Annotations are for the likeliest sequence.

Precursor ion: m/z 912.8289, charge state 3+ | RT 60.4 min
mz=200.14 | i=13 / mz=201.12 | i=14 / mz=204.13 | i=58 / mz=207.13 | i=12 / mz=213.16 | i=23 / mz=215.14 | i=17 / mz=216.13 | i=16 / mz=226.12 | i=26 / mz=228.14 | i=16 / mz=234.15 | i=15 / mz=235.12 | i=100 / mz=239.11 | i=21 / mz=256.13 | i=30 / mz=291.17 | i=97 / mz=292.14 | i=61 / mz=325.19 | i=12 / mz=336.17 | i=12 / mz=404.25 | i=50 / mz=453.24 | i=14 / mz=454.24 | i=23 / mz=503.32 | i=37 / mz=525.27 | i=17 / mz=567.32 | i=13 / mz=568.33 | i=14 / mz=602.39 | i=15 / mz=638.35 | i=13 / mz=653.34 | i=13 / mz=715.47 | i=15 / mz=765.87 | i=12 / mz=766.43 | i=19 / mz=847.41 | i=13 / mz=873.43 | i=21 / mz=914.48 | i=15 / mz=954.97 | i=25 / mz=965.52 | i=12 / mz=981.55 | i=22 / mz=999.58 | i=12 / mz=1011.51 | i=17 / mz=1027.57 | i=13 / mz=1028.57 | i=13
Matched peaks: y2 +GK = 204.13; y3 +S = 291.17; y4 +L = 404.25; y5 +V = 503.32; y6 +V = 602.39; y7 +L = 715.47; b2 +SK = 216.13; b8 = 981.55; b15^2 = 873.43; b16^2 +Y = 954.97; b17^2 +I = 1011.51; internal LS = 201.12; internal LV = 213.16; internal TI = 215.14; internal PQ = 226.12; internal HT = 239.11; internal PH(cam) = 292.14; internal PH(cam)TIF = 653.34; internal PH(cam)TIFL = 766.43
Interpretation: SKPH(cam)TIFLPQHTDADYILVVLSGK (very weak, 25%); SK(cam)PHTIFLPQHTDADYILVVLSGK (very weak, 10%)
Localization is not certain.

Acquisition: Digestion enzyme: trypsin. The fragmentation method was HCD.